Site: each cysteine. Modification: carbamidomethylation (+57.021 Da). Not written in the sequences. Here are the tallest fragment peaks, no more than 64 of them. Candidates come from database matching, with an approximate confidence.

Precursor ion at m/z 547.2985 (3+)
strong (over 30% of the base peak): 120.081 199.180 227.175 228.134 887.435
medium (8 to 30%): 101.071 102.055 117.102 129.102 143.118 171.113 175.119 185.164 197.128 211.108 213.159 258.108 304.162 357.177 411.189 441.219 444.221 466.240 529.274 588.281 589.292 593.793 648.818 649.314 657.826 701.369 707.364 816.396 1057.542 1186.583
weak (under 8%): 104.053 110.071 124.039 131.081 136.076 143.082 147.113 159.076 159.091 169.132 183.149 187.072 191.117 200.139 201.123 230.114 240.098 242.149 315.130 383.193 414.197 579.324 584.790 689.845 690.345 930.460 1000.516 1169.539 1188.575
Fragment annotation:
- 175.119: y1+ +R
- 304.162: y2+ +E
- 441.219: y3+ +H
- 588.281: y4+ +F
- 701.369: y5+ +L
- 816.396: y6+ +D
- 887.435: y7+ +A
- 444.221: y7++
- 1000.516: y8+ +I
- 1057.542: y9+ +G
- 529.274: y9++
- 1186.583: y10+ +E
- 593.793: y10++
- 657.826: y11++ +Q
- 707.364: y12++ +V
- 227.175: b2+ +LL
- 1169.539: y10-NH3+
- 584.790: y10-H2O++
- 648.818: y11-H2O++
- 649.314: y11-NH3++
- 199.180: a2+
- 143.118: int. GI-CO
- 159.076: int. EG-CO
- 171.113: int. GI
- 185.164: int. LV-CO
- 187.072: int. EG
- 200.139: int. VQ-CO
- 213.159: int. LV
- 228.134: int. VQ
- 230.114: int. QE-CO
- 240.098: int. QE-H2O
- 242.149: int. GIA
- 258.108: int. QE
- 315.130: int. QEG
- 357.177: int. VQE
- 414.197: int. VQEG
- 101.071: imm Q
- 102.055: imm E
- 110.071: imm H
- 120.081: imm F
Best match: LLVQEGIADLFHER
Probability correct: 0.99
Modifications: none; Elemental formula: C74H118N20O22; Error: +0.4 ppm; Backbone bonds with an ion: 12 of 13; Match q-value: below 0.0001; Neutral mass: 1638.874 Da; Order taken from the database: none

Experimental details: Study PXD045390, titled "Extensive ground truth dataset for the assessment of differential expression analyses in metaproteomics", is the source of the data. The peptides come from proteins digested with trypsin. Precursors were fragmented using HCD; instrument: Orbitrap Exploris 480.